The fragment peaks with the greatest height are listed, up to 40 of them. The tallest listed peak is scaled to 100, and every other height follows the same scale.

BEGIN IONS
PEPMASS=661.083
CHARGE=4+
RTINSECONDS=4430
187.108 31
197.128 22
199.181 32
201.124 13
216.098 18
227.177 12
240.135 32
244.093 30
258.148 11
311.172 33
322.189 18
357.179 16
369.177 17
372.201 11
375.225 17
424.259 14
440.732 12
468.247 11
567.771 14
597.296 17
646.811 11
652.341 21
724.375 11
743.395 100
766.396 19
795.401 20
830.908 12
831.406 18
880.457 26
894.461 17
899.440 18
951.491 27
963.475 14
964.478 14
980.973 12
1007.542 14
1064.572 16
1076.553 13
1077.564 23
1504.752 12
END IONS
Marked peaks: 375.225 is y3+ +VEK | 743.395 is y6+ +PK[+27.9949]D | 372.201 is y6++ | 880.457 is y7+ +H | 440.732 is y7++ | 951.491 is y8+ +A | 1064.572 is y9+ +L | 830.908 is y14++ | 899.440 is y15++ +H | 980.973 is y16++ +Y | 795.401 is y20+++ | 187.108 is b2+ +VS | 258.148 is b3+ +A | 1076.553 is b19++ | 652.341 is y11-H2O++ | 240.135 is b3-H2O+ | 197.128 is PV internal | 311.172 is PVN internal | 322.189 is LAH internal | 369.177 is PK[+27.9949]D internal | 424.259 is PVNL internal | 468.247 is PK[+27.9949]DV internal | 724.375 is PVNLYH internal | 831.406 is y14++ isotope
Proposed peptide: VSAPVNLYHSHDAWLAHPK[+27.9949]DVEK - probable, 90%
Chemical formula: C120H177N33O35
Theoretical neutral mass: 2640.3085 Da
Bond coverage: 11 of 22
From protein: Egg-specific protein (693022, Q17219)
Protein positions: 490-512
Organism: Bombyx mori

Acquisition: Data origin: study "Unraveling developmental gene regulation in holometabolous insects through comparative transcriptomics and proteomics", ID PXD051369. The sample material stems from Bombyx mori. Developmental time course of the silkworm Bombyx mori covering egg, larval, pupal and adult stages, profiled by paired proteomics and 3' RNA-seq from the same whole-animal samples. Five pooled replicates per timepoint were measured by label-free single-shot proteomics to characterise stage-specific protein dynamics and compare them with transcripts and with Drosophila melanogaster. Cleavage enzyme: trypsin. Data were collected with HCD fragmentation on Orbitrap Exploris 480.